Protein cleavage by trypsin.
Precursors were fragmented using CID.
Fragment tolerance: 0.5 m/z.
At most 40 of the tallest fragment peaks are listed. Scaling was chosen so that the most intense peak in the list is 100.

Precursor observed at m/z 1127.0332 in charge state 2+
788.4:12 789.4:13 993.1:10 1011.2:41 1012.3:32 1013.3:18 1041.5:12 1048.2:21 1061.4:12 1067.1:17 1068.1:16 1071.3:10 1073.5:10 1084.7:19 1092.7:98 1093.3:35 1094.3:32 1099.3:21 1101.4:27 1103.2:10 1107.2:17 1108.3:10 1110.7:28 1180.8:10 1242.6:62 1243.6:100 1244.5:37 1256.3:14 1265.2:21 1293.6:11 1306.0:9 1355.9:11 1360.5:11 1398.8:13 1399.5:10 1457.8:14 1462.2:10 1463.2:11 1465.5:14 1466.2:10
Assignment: EEEFDFDVPEDLGPLQFVK, 60%
Precursor neutral mass: 2252.052 Da
Fragment ions: 1242.6 (y11), 1011.2 (b8), 1012.3 (b8+i), 1465.5 (b12), 788.4 (y7)